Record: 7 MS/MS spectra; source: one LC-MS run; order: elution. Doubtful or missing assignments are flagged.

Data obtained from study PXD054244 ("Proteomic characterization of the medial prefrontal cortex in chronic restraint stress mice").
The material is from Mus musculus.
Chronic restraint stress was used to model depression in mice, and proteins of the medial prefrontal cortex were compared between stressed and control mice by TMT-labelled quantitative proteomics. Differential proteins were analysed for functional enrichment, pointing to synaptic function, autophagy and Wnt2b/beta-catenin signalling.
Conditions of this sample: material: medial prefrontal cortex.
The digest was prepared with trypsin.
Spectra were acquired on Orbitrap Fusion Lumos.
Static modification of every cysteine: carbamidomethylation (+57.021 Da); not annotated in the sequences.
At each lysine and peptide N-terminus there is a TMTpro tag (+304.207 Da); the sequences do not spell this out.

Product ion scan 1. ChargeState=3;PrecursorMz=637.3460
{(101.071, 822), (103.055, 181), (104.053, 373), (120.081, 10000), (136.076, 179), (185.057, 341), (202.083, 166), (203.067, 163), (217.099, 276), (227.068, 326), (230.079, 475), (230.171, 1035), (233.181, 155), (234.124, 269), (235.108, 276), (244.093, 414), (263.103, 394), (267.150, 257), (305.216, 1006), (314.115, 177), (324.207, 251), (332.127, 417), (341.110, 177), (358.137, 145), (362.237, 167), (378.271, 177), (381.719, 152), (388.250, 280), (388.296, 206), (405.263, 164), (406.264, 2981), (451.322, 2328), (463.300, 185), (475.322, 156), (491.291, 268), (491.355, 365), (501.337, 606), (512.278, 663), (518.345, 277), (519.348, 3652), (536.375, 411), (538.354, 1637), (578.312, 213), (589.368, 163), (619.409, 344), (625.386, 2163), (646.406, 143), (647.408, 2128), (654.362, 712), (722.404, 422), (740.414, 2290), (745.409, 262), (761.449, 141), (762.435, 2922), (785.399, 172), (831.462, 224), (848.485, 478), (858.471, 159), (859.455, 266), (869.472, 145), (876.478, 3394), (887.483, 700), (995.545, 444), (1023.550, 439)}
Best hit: not identified

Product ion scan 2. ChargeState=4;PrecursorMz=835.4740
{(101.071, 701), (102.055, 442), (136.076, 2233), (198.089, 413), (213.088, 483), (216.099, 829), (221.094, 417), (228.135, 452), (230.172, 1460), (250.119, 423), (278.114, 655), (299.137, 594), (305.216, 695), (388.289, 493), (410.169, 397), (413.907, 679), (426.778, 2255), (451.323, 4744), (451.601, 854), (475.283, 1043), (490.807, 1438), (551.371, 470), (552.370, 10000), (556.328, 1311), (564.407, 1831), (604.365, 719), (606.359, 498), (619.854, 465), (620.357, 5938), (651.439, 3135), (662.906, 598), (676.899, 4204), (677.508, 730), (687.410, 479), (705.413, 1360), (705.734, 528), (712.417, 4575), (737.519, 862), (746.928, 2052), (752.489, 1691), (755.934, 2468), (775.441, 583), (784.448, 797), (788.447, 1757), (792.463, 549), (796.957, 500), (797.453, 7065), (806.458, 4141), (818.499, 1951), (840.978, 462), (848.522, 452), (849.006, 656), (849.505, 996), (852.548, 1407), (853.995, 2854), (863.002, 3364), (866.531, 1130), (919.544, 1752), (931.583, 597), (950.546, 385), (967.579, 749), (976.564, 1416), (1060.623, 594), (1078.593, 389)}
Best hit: ALDTLLEQTPKEDDEQQVIIK
How sure: probable
Fragment matches:
{(101.071, 701) "Imm-Q", (102.055, 442) "Imm-E", (136.076, 2233) "n/a", (198.089, 413) "n/a", (213.088, 483) "n/a", (216.099, 829) "n/a", (221.094, 417) "n/a", (228.135, 452) "n/a", (230.172, 1460) "n/a", (250.119, 423) "n/a", (278.114, 655) "n/a", (299.137, 594) "n/a", (305.216, 695) "tag ion", (388.289, 493) "n/a", (410.169, 397) "n/a", (413.907, 679) "n/a", (426.778, 2255) "n/a", (451.323, 4744) "y1", (451.601, 854) "n/a", (475.283, 1043) "n/a", (490.807, 1438) "n/a", (551.371, 470) "n/a", (552.370, 10000) "n/a", (556.328, 1311) "n/a", (564.407, 1831) "y2", (604.365, 719) "b3", (606.359, 498) "n/a", (619.854, 465) "n/a", (620.357, 5938) "n/a", (651.439, 3135) "n/a", (662.906, 598) "n/a", (676.899, 4204) "n/a", (677.508, 730) "n/a", (687.410, 479) "n/a", (705.413, 1360) "b4", (705.734, 528) "n/a", (712.417, 4575) "n/a", (737.519, 862) "n/a", (746.928, 2052) "n/a", (752.489, 1691) "n/a", (755.934, 2468) "n/a", (775.441, 583) "n/a", (784.448, 797) "n/a", (788.447, 1757) "n/a", (792.463, 549) "n/a", (796.957, 500) "n/a", (797.453, 7065) "n/a", (806.458, 4141) "n/a", (818.499, 1951) "b5", (840.978, 462) "n/a", (848.522, 452) "n/a", (849.006, 656) "n/a", (849.505, 996) "n/a", (852.548, 1407) "n/a", (853.995, 2854) "n/a", (863.002, 3364) "n/a", (866.531, 1130) "n/a", (919.544, 1752) "n/a", (931.583, 597) "b6", (950.546, 385) "n/a", (967.579, 749) "n/a", (976.564, 1416) "n/a", (1060.623, 594) "b7", (1078.593, 389) "n/a"}
Likely co-fragmented peptide: KNQMQIASTLLNYGAETNTVTK, 4+, precursor 835.22. Ions: y2 (552.37) | y3 (651.44) | y4 (752.49) | y5 (866.53) | y6 (967.58)

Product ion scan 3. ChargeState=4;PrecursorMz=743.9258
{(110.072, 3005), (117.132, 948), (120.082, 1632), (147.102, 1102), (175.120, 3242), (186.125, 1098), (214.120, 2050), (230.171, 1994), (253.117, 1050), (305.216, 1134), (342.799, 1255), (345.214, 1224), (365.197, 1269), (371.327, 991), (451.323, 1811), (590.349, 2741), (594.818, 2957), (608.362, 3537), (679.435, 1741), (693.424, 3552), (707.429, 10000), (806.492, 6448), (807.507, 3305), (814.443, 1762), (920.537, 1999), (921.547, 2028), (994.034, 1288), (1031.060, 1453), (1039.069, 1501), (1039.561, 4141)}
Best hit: TTTVVNVEGDALGAGILNHLNQK
How sure: probable
Fragment matches:
{(110.072, 3005) "Imm-H", (117.132, 948) "n/a", (120.082, 1632) "n/a", (147.102, 1102) "n/a", (175.120, 3242) "n/a", (186.125, 1098) "VN-CO internal", (214.120, 2050) "VN internal", (230.171, 1994) "n/a", (253.117, 1050) "n/a", (305.216, 1134) "tag ion", (342.799, 1255) "n/a", (345.214, 1224) "n/a", (365.197, 1269) "LNH internal", (371.327, 991) "n/a", (451.323, 1811) "y1", (590.349, 2741) "b3-H2O", (594.818, 2957) "n/a", (608.362, 3537) "b3", (679.435, 1741) "a4", (693.424, 3552) "y3", (707.429, 10000) "b4", (806.492, 6448) "b5", (807.507, 3305) "n/a", (814.443, 1762) "n/a", (920.537, 1999) "b6", (921.547, 2028) "b6 isotope", (994.034, 1288) "n/a", (1031.060, 1453) "n/a", (1039.069, 1501) "n/a", (1039.561, 4141) "n/a"}

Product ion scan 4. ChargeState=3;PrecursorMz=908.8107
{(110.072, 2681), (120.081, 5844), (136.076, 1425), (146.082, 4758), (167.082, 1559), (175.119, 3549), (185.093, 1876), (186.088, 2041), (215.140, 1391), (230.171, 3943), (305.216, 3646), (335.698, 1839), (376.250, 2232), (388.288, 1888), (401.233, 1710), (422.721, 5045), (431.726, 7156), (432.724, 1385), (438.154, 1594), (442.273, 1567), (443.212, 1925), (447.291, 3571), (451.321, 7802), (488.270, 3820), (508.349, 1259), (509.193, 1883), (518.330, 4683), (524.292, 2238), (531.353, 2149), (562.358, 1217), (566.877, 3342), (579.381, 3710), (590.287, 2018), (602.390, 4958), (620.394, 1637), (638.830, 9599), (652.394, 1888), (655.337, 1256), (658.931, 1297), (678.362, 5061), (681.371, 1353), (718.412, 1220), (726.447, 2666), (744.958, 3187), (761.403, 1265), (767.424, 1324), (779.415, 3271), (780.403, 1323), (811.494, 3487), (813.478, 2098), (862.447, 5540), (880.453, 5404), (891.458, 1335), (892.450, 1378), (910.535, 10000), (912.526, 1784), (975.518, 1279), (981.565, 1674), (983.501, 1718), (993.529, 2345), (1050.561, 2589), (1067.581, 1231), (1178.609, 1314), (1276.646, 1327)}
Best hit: AAACTTLGQMATDFAPSFQK
How sure: confident
Fragment matches:
{(110.072, 2681) "n/a", (120.081, 5844) "Imm-F", (136.076, 1425) "n/a", (146.082, 4758) "n/a", (167.082, 1559) "PS-H2O internal", (175.119, 3549) "n/a", (185.093, 1876) "PS internal", (186.088, 2041) "GQ internal", (215.140, 1391) "TL internal", (230.171, 3943) "n/a", (305.216, 3646) "tag ion", (335.698, 1839) "n/a", (376.250, 2232) "b1", (388.288, 1888) "n/a", (401.233, 1710) "n/a", (422.721, 5045) "n/a", (431.726, 7156) "n/a", (432.724, 1385) "n/a", (438.154, 1594) "n/a", (442.273, 1567) "n/a", (443.212, 1925) "n/a", (447.291, 3571) "b2", (451.321, 7802) "y1", (488.270, 3820) "n/a", (508.349, 1259) "n/a", (509.193, 1883) "n/a", (518.330, 4683) "b3", (524.292, 2238) "n/a", (531.353, 2149) "n/a", (562.358, 1217) "y2-NH3", (566.877, 3342) "n/a", (579.381, 3710) "y2", (590.287, 2018) "n/a", (602.390, 4958) "n/a", (620.394, 1637) "n/a", (638.830, 9599) "n/a", (652.394, 1888) "n/a", (655.337, 1256) "n/a", (658.931, 1297) "n/a", (678.362, 5061) "b4", (681.371, 1353) "n/a", (718.412, 1220) "n/a", (726.447, 2666) "y3", (744.958, 3187) "n/a", (761.403, 1265) "b5-H2O", (767.424, 1324) "n/a", (779.415, 3271) "b5", (780.403, 1323) "n/a", (811.494, 3487) "n/a", (813.478, 2098) "y4", (862.447, 5540) "b6-H2O", (880.453, 5404) "b6", (891.458, 1335) "n/a", (892.450, 1378) "n/a", (910.535, 10000) "y5", (912.526, 1784) "n/a", (975.518, 1279) "b7-H2O", (981.565, 1674) "y6", (983.501, 1718) "n/a", (993.529, 2345) "b7", (1050.561, 2589) "b8", (1067.581, 1231) "n/a", (1178.609, 1314) "b9", (1276.646, 1327) "n/a"}

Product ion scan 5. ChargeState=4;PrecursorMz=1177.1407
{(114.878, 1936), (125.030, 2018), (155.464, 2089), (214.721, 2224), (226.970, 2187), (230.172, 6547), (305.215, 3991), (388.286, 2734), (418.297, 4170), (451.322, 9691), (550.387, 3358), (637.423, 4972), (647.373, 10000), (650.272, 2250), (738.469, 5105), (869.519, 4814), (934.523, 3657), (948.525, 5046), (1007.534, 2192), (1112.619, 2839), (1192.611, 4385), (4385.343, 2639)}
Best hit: INNGSSQADGTLKPVDEKEEVVAAEVGWMTSVK
How sure: possible
Fragment matches:
{(114.878, 1936) "n/a", (125.030, 2018) "n/a", (155.464, 2089) "n/a", (214.721, 2224) "n/a", (226.970, 2187) "n/a", (230.172, 6547) "n/a", (305.215, 3991) "tag ion", (388.286, 2734) "n/a", (418.297, 4170) "b1", (451.322, 9691) "y1", (550.387, 3358) "y2", (637.423, 4972) "y3", (647.373, 10000) "n/a", (650.272, 2250) "n/a", (738.469, 5105) "y4", (869.519, 4814) "y5", (934.523, 3657) "n/a", (948.525, 5046) "n/a", (1007.534, 2192) "n/a", (1112.619, 2839) "y7", (1192.611, 4385) "n/a", (4385.343, 2639) "n/a"}

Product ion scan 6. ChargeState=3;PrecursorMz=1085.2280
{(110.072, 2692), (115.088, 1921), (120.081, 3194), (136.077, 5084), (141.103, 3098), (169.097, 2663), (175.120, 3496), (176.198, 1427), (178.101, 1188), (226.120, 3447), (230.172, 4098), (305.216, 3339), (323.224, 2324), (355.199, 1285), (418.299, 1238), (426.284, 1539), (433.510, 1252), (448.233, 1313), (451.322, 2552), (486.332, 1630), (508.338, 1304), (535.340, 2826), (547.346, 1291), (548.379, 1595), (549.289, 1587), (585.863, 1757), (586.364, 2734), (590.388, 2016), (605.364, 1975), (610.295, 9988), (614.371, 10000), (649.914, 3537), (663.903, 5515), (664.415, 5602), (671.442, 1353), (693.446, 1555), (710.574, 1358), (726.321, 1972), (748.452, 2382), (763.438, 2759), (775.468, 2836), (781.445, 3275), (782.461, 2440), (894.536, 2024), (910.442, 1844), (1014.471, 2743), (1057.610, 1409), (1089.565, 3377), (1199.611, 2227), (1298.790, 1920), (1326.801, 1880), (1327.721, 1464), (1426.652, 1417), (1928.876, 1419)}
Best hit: KNFATGVPAVSMDELAAFADSYGQR
How sure: probable
Fragment matches:
{(110.072, 2692) "n/a", (115.088, 1921) "n/a", (120.081, 3194) "Imm-F", (136.077, 5084) "Imm-Y", (141.103, 3098) "n/a", (169.097, 2663) "n/a", (175.120, 3496) "y1", (176.198, 1427) "n/a", (178.101, 1188) "n/a", (226.120, 3447) "n/a", (230.172, 4098) "n/a", (305.216, 3339) "tag ion", (323.224, 2324) "n/a", (355.199, 1285) "TGVP internal", (418.299, 1238) "n/a", (426.284, 1539) "b2++", (433.510, 1252) "n/a", (448.233, 1313) "n/a", (451.322, 2552) "n/a", (486.332, 1630) "n/a", (508.338, 1304) "n/a", (535.340, 2826) "b4++", (547.346, 1291) "n/a", (548.379, 1595) "n/a", (549.289, 1587) "n/a", (585.863, 1757) "b5++", (586.364, 2734) "n/a", (590.388, 2016) "n/a", (605.364, 1975) "b6-H2O++", (610.295, 9988) "y5", (614.371, 10000) "b6++", (649.914, 3537) "n/a", (663.903, 5515) "b7++", (664.415, 5602) "n/a", (671.442, 1353) "n/a", (693.446, 1555) "n/a", (710.574, 1358) "n/a", (726.321, 1972) "n/a", (748.452, 2382) "n/a", (763.438, 2759) "n/a", (775.468, 2836) "n/a", (781.445, 3275) "n/a", (782.461, 2440) "n/a", (894.536, 2024) "n/a", (910.442, 1844) "n/a", (1014.471, 2743) "y9", (1057.610, 1409) "n/a", (1089.565, 3377) "n/a", (1199.611, 2227) "n/a", (1298.790, 1920) "n/a", (1326.801, 1880) "b7", (1327.721, 1464) "n/a", (1426.652, 1417) "n/a", (1928.876, 1419) "n/a"}

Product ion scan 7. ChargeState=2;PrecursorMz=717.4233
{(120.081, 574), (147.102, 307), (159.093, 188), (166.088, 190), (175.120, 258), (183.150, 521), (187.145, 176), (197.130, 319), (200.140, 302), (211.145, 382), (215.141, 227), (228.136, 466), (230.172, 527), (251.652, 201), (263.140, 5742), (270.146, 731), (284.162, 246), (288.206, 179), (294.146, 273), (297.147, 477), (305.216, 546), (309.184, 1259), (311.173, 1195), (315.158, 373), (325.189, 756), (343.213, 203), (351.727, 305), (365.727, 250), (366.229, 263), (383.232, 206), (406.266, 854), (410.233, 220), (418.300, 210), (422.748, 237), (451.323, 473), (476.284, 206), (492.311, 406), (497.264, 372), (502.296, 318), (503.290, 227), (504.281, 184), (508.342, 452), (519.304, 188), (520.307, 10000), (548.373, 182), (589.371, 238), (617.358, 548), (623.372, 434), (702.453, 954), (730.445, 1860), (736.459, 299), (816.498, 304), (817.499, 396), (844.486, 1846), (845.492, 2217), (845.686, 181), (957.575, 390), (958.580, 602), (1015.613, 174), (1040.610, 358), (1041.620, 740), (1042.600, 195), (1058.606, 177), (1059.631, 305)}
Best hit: AGNGQLITSLR
How sure: likely
Fragment matches:
{(120.081, 574) "n/a", (147.102, 307) "n/a", (159.093, 188) "n/a", (166.088, 190) "n/a", (175.120, 258) "y1", (183.150, 521) "n/a", (187.145, 176) "n/a", (197.130, 319) "n/a", (200.140, 302) "n/a", (211.145, 382) "n/a", (215.141, 227) "n/a", (228.136, 466) "n/a", (230.172, 527) "n/a", (251.652, 201) "n/a", (263.140, 5742) "n/a", (270.146, 731) "n/a", (284.162, 246) "n/a", (288.206, 179) "y2", (294.146, 273) "n/a", (297.147, 477) "n/a", (305.216, 546) "tag ion", (309.184, 1259) "n/a", (311.173, 1195) "n/a", (315.158, 373) "n/a", (325.189, 756) "n/a", (343.213, 203) "y6-NH3++", (351.727, 305) "y6++", (365.727, 250) "n/a", (366.229, 263) "n/a", (383.232, 206) "n/a", (406.266, 854) "n/a", (410.233, 220) "n/a", (418.300, 210) "n/a", (422.748, 237) "n/a", (451.323, 473) "n/a", (476.284, 206) "y4", (492.311, 406) "n/a", (497.264, 372) "n/a", (502.296, 318) "n/a", (503.290, 227) "n/a", (504.281, 184) "n/a", (508.342, 452) "n/a", (519.304, 188) "n/a", (520.307, 10000) "n/a", (548.373, 182) "n/a", (589.371, 238) "y5", (617.358, 548) "n/a", (623.372, 434) "n/a", (702.453, 954) "y6", (730.445, 1860) "n/a", (736.459, 299) "n/a", (816.498, 304) "n/a", (817.499, 396) "n/a", (844.486, 1846) "n/a", (845.492, 2217) "b6", (845.686, 181) "n/a", (957.575, 390) "n/a", (958.580, 602) "b7", (1015.613, 174) "n/a", (1040.610, 358) "y10-H2O", (1041.620, 740) "b8-H2O", (1042.600, 195) "b8-NH3", (1058.606, 177) "y10", (1059.631, 305) "b8"}